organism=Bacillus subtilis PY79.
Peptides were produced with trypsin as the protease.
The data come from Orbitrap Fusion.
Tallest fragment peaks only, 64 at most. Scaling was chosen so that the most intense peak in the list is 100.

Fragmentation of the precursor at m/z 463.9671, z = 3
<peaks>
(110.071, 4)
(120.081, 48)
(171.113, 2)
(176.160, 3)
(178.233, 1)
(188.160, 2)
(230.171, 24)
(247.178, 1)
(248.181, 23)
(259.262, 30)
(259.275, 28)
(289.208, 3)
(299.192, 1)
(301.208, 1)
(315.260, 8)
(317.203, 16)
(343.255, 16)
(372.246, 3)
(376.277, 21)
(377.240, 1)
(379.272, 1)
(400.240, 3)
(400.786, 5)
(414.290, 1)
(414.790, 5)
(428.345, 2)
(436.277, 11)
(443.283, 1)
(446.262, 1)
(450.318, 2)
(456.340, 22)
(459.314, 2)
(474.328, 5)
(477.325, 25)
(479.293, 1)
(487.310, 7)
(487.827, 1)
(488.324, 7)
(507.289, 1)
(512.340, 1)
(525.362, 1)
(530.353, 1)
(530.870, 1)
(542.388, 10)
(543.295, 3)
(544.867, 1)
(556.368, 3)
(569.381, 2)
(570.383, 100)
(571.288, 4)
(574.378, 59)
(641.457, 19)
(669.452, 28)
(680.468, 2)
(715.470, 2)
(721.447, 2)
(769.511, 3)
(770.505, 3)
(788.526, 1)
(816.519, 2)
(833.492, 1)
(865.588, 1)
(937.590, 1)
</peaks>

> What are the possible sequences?
- [+229.1629]-ILNVFPTK[+229.1629] | confident

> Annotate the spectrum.
imm(F) (120.08) | intact tag (230.17) | a1 (315.26) | b1 (343.26) | y1 (376.28) | a2 (428.35) | b2 (456.34) | y2-18 (459.31) | y2 (477.33) | a3 (542.39) | y3-18 (556.37) | b3 (570.38) | y3 (574.38) | a4 (641.46) | b4 (669.45) | y4 (721.45) | a5 (788.53) | b5 (816.52)

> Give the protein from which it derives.
PTS system glucose-specific EIICBA component (ptsG, P20166), residues 597 to 604.

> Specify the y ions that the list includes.
y1, y2, y3 and y4.

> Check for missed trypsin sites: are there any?
None present.

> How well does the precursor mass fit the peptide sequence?
The m/z should be 463.9672 in theory, so the error is -0.2 ppm.